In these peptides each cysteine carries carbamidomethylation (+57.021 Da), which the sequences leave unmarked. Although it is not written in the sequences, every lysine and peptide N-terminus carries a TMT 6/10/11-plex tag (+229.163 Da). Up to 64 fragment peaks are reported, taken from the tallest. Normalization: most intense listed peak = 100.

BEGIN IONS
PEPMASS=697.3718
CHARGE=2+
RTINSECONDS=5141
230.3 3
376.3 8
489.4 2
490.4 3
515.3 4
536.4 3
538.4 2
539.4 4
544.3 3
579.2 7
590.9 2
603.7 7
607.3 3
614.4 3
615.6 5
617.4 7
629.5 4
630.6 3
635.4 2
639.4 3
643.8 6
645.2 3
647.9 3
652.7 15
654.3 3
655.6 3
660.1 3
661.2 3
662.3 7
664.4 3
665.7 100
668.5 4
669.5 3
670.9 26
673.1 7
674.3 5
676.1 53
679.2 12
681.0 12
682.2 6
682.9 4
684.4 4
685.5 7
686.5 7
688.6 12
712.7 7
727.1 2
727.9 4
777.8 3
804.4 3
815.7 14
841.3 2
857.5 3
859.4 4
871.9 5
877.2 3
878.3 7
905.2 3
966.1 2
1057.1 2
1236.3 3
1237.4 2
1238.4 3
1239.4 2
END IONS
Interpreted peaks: 490.4 is b2, 579.2 is y5, 603.7 is b3, 688.6 is precursor-H2O++, 815.7 is b5
Match: LFLPDGM(+15.99)EAR
Confidence: 45%
Close rivals: anything else 55%
Measured neutral mass: 1392.729 Da

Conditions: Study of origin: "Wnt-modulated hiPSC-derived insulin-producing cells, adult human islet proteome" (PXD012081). Sample organism: Homo sapiens. Sample details: run type: fraction series; material: hiPSC-derived pancreatic endocrine cells and adult pancreatic islets (mixed in TMT pool); extract: basic pH reversed-phase peptide fraction. Digestion enzyme: trypsin. The measurements used Orbitrap Fusion as the mass spectrometer and CID for fragmentation. Fragment m/z values are accurate only to about 0.5.